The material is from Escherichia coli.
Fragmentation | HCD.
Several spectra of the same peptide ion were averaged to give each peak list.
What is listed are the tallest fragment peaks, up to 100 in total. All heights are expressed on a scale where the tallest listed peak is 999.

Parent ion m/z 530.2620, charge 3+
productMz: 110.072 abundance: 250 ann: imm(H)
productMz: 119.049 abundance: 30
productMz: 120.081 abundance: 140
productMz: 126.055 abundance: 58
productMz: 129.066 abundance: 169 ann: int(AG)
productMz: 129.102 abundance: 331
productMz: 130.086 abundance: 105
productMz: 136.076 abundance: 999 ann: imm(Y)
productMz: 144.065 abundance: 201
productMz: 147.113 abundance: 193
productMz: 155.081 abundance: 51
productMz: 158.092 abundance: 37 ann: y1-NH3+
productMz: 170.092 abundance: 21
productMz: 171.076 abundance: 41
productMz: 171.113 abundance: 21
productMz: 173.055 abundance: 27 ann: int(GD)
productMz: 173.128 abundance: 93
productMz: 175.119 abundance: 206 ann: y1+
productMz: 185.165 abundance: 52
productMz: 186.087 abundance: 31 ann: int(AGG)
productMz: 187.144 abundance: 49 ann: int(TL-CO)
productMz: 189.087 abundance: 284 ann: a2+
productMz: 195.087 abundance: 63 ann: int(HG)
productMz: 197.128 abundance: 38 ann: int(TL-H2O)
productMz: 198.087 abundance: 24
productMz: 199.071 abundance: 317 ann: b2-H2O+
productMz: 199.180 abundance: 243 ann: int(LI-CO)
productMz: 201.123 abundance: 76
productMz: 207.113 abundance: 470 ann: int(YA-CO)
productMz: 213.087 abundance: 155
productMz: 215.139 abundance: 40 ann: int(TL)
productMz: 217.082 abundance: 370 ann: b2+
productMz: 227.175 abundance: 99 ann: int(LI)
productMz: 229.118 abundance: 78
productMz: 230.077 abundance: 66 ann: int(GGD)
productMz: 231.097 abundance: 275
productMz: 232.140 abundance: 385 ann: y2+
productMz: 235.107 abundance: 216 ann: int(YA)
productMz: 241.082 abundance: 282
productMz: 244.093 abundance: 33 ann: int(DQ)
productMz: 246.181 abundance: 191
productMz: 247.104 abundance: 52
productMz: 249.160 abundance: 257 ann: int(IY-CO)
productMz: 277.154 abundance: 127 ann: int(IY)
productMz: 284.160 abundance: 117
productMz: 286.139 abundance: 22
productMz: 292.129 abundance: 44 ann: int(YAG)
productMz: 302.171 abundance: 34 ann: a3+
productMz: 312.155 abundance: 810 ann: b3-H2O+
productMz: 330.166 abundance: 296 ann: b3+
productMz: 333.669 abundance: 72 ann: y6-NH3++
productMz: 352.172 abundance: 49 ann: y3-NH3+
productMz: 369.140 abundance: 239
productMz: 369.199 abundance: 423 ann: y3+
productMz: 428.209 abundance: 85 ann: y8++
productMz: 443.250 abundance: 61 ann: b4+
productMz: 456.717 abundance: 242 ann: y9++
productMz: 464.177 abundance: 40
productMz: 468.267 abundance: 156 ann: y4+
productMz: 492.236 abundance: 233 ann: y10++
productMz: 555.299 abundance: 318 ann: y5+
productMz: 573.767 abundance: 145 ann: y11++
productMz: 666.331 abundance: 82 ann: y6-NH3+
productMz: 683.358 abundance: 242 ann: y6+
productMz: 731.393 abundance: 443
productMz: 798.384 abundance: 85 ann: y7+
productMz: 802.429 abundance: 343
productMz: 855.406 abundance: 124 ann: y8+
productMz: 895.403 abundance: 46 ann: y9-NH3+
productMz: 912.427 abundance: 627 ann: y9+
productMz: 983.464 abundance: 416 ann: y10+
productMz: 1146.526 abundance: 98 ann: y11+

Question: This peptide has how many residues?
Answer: Its length is 15 residues.

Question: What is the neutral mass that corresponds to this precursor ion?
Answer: M = (m/z − 1.00728) × 3 = 1587.764 Da.

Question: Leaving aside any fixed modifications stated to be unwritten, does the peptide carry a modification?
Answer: No, nothing to report.

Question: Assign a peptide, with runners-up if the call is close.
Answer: DTLIYAGGDQSVHGR
ID confidence: 0.99
Also possible: none

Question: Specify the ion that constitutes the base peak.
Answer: m/z 136.076 is labelled imm(Y), which refers to the immonium ion of tyrosine.